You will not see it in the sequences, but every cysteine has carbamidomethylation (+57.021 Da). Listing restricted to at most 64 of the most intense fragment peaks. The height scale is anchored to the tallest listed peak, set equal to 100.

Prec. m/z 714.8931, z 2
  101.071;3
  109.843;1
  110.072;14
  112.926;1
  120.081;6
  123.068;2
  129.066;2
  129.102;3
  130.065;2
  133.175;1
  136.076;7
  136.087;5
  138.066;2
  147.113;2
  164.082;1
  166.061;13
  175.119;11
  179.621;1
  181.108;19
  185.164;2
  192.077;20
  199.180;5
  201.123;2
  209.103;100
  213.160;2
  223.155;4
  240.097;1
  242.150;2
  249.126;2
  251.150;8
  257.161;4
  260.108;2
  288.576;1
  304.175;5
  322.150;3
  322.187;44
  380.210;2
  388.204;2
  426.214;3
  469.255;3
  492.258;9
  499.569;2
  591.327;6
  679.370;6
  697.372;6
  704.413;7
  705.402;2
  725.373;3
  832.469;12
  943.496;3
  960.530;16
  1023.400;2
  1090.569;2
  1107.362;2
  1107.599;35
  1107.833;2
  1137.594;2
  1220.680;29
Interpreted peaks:
- 175.119: y_1
- 492.258: y_4
- 591.327: y_5
- 704.413: y_6
- 832.469: y_7
- 960.530: y_8
- 1107.599: y_9
- 1220.680: y_10
- 679.370: y_11++
- 209.103: b_2
- 322.187: b_3
- 469.255: b_4
- 725.373: b_6
- 257.161: y_2-NH3
- 388.204: y_3-NH3
- 943.496: y_8-NH3
- 1090.569: y_9-NH3
- 304.175: b_3-H2O
- 1137.594: b_10-H2O
- 181.108: a_2
- 185.164: int LV-CO
- 213.160: int LV
- 223.155: int HL-CO
- 242.150: int QL
- 251.150: int HL
- 101.071: imm(Q)
- 110.072: imm(H)
- 120.081: imm(F)
First choice: AHLFQQLVSMVR - 0.99
Modified residues: none; Formula: C64H105N19O16S; Calculated mass: 1427.7707 Da; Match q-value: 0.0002

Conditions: Derived from Salmo salar. Sample conditions: material: blood serum. Digested with trypsin. Recorded with HCD fragmentation (instrument: Q Exactive).